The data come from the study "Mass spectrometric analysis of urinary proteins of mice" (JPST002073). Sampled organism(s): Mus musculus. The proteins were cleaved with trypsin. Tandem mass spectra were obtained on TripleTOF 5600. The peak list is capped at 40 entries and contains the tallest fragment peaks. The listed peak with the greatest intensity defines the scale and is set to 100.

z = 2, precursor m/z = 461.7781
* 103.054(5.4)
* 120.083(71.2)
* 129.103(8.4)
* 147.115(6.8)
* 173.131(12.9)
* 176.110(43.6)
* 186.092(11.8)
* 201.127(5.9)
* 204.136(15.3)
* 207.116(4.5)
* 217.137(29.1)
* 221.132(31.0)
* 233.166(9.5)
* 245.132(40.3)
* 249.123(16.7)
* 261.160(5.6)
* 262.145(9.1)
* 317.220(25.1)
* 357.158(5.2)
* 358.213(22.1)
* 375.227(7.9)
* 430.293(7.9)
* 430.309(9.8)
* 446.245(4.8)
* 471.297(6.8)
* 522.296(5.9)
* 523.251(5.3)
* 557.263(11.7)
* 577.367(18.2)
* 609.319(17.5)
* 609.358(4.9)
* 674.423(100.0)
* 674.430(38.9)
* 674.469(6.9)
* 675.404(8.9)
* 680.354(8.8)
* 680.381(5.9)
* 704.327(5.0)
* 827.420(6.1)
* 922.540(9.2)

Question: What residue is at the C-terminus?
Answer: K, that is, lysine.

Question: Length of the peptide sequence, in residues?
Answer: 8 residues long.

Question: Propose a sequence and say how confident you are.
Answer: FTPFILGK [99%]

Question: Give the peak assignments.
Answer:
147.115  y1
204.136  y2
317.220  y3
430.309  y4
577.367  y5
674.423  y6
249.123  b2
129.103  y1-H2O
221.132  a2
922.540  precursor
217.137  int(PF-CO)
233.166  int(FI-CO)
245.132  int(PF)
261.160  int(FI)
358.213  int(PFI)
471.297  int(PFIL)
120.083  imm. F

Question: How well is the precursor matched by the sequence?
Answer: The computed m/z is 461.7735; the error is therefore +10.0 ppm.